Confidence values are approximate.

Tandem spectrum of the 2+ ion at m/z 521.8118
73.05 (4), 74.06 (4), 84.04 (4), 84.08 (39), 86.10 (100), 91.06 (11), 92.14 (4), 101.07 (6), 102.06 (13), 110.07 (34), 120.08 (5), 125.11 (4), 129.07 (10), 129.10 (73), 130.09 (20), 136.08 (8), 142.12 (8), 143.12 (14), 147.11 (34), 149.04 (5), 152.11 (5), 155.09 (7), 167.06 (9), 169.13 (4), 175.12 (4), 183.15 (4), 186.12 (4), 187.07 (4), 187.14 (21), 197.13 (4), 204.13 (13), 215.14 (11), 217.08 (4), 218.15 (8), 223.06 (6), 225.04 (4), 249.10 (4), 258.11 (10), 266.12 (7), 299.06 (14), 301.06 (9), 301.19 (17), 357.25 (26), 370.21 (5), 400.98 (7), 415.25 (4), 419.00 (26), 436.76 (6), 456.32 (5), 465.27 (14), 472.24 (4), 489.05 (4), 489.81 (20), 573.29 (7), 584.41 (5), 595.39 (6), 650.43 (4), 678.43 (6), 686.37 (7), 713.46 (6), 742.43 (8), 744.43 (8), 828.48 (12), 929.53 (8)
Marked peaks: 86.10 imm L/I; 129.10 y1-H2O; 84.08 imm K-NH3; 147.11 y1; 357.25 y3; 187.14 a2; 130.09 y1-NH3; 465.27 y8++; 102.06 imm E; 828.48 y7; 215.14 b2; 929.53 y8; 686.37 b6; 713.46 y6; 456.32 y4; 584.41 y5; 84.04 imm E-H2O; 74.06 imm T; 197.13 b2-H2O; 472.24 int DEKV
Candidates:
  LTDEKVPLK: high, 99%
PTMs: none | Molecular formula: C47H83N11O15 | Precursor mass error: +2.0 ppm | Explained intensity: 53% | Bond coverage: 7 of 8 | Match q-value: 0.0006 | Protein: Polyferredoxin protein MvhB (mvhB, Q50784) | Position in protein: 383-391 | Species: Methanothermobacter thermautotrophicus | Measured neutral mass: 1041.609 Da

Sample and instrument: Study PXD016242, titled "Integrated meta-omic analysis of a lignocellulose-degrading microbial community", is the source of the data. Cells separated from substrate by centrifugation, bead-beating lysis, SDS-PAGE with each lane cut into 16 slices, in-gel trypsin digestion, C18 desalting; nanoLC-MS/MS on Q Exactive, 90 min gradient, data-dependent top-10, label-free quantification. Experimental condition: organism: SEM1b microbial consortium (Ruminiclostridium thermocellum, Coprothermobacter proteolyticus, Methanothermobacter thermautotrophicus and others); material: cells from culture; medium: spruce cellulose medium; time: 38 h. Protein digestion was performed with trypsin. Instrument and fragmentation method: Q Exactive, HCD.